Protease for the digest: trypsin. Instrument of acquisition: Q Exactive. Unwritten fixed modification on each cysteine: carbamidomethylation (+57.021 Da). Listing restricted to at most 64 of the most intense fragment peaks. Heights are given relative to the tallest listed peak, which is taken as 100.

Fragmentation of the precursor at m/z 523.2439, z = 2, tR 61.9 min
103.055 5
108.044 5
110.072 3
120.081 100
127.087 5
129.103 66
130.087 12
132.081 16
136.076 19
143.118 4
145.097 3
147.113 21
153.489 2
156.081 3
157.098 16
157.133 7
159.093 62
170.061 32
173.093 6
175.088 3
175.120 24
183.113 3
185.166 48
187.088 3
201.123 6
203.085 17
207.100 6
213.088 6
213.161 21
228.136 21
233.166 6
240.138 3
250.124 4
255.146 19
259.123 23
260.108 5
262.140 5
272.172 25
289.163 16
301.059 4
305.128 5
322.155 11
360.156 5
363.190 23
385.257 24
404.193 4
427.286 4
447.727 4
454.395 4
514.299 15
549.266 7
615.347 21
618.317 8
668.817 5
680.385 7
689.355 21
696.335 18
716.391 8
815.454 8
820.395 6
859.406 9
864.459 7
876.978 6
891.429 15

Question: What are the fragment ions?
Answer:
mz,ion
147.113,y1 +K
262.140,y2 +D
363.190,y3 +T
549.266,y4 +W
696.335,y5 +F
859.406,y6 +Y
129.103,y1-H2O
130.087,y1-NH3
322.155,a2
120.081,immonium F
136.076,immonium Y
159.093,immonium W

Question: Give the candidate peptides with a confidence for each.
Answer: WYFWTDK 0.99
Probable co-eluting peptide: VIFPDADNFKEVTTELPR, 4+, precursor 523.53. Ions: y1 175.120, b2 213.161, y2 272.172, y3 385.257, y4 514.299, y5 615.347, y6 716.391